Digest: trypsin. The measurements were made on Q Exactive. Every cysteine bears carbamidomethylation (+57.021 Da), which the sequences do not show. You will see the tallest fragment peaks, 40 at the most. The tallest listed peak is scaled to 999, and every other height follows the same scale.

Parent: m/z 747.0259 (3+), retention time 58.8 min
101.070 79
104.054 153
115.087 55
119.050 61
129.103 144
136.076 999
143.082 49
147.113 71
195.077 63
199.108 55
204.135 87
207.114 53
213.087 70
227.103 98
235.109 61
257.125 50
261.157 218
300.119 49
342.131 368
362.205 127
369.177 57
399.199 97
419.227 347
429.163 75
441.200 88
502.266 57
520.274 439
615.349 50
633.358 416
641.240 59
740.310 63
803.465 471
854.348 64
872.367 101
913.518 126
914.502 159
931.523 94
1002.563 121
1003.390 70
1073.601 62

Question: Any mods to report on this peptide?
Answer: None to report.

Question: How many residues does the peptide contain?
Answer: 23 amino acid residues.

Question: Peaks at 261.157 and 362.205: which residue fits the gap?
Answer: The residue mass of threonine (T) is 101.048, which matches the gap of 101.048.

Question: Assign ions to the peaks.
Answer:
immonium Q	101.070
immonium M	104.054
int. AA-28	115.087
y1-18	129.103
immonium Y	136.076
int. AA	143.082
y1	147.113
int. PE-28	199.108
y2	204.135
int. YA-28	207.114
b2-18	213.087
int. PE	227.103
int. YA	235.109
int. AQG	257.125
y3	261.157
b3-18	300.119
int. PED	342.131
y4	362.205
y5	419.227
int. SPED	429.163
int. PEDV	441.200
y6-18	502.266
y6	520.274
y7-18	615.349
y7	633.358
b6-18	641.240
b7-18	740.310
y9	803.465
b9-18	854.348
b9	872.367
y10-18	913.518
y10-17	914.502
y10	931.523
y11	1002.563
y12	1073.601

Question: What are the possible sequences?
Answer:
1) ETSPEDVGGMYAAQGILTGTGGK 99%

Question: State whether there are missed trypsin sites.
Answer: No.

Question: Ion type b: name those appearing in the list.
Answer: b9.

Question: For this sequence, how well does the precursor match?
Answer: m/z calculated: 747.0231. Resulting error: +3.8 ppm.

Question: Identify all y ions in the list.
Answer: y1, y2, y3, y4, y5, y6, y7, y9, y10, y11 and y12.